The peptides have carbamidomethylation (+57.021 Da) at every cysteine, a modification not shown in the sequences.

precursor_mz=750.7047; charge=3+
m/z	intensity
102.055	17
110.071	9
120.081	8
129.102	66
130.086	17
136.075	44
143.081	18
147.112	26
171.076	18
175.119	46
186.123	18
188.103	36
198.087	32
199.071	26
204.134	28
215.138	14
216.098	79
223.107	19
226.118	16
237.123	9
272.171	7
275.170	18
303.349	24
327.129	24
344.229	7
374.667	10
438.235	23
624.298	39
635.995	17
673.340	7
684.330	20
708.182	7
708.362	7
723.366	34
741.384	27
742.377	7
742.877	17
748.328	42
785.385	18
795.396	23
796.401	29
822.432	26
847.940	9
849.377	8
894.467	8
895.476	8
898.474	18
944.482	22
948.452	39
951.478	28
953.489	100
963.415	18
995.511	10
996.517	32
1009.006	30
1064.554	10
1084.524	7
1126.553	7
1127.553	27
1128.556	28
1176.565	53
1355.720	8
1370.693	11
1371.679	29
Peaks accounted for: 147.112: y1 +K; 204.134: y2 +G; 275.170: y3 +A; 438.235: y4 +Y; 624.298: y6 +GQ(deam); 723.366: y7 +V; 822.432: y8 +V; 951.478: y9 +E; 1064.554: y10 +L; 1355.720: y12 +YK; 847.940: y15 2+ +THT; 953.489: y17 2+ +PN; 635.995: y17 3+; 216.098: b2 +NT; 129.102: y1-H2O; 130.086: y1-NH3; 186.123: y2-H2O; 944.482: y17-H2O 2+; 1009.006: y18-H2O 2+; 198.087: b2-H2O; 199.071: b2-NH3; 327.129: b3-H2O; 188.103: a2; 102.055: immonium E; 110.071: immonium H; 136.075: immonium Y
Plausible peptides: {"NTEPNTHTYKLEVVGQ(deam)YAGK": "high, 98%"}
PTMs: deamidation on Q16
Molecular formula: C99H152N26O34
Explained intensity: 53%
Bonds covered: 13 of 19
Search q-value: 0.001
Observed mass: 2249.092 Da
Order not fixed by the main ion series: N1-T2, P4-N5, T6-T8, Y9-K10, G15-Q16

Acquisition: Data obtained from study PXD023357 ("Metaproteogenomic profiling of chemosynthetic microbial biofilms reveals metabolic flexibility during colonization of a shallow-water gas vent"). Sample conditions: organism: microbial mat metagenome (Epsilon- and Gammaproteobacteria); material: filamentous microbial biofilm; setting: shallow-water marine gas vent, about 3 m depth; extract: total protein, Laemmli buffer and urea, in-gel trypsin digest; method: label-free nanoLC-MS/MS, C18, Q Exactive HF, data-dependent acquisition. Digestion protease: trypsin.